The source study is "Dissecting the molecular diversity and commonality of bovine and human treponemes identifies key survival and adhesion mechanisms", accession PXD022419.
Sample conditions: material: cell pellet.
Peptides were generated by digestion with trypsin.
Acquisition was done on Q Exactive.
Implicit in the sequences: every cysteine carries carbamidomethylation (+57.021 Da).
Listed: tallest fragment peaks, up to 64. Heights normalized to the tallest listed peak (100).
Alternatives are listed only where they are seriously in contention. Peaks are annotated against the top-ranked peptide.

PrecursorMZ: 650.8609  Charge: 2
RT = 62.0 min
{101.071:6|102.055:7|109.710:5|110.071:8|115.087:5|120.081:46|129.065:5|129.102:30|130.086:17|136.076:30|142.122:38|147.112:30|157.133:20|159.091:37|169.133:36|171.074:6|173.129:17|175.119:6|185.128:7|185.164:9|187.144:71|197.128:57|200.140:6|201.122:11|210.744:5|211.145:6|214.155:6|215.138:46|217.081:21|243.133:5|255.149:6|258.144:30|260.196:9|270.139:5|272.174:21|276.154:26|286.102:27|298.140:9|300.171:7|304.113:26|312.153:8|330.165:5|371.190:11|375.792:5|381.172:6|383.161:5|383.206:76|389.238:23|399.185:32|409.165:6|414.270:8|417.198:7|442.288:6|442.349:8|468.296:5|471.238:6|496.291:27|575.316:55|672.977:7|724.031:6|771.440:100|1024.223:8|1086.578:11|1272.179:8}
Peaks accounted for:
ion	m/z
y1	147.112
y2	276.154
y3	389.238
y4	575.316
y6	771.440
y9	1086.578
b2	215.138
b3	330.165
b4	417.198
y1-H2O	129.102
y1-NH3	130.086
y2-H2O	258.144
b2-H2O	197.128
b3-H2O	312.153
b4-H2O	399.185
a2	187.144
internal-SL-CO	173.129
internal-SL	201.122
internal-LP	211.145
internal-TD	217.081
internal-IE	243.133
internal-WI-CO	272.174
internal-TDS-H2O	286.102
internal-WI	300.171
internal-TDS	304.113
internal-PVW	383.206
internal-LPVW	496.291
imm. E	102.055
imm. W	159.091
Shortlist:
1) ITDSLPVWIEK (99%)
Formula: C61H97N13O18 | Monoisotopic mass: 1299.7075 Da | Source protein: WD40 repeat domain-containing protein (HMPREF9195_01898, A0AA87NLL6) | Position in protein: 400-410 | Stretches of unproven order: I1-T2, P6-V7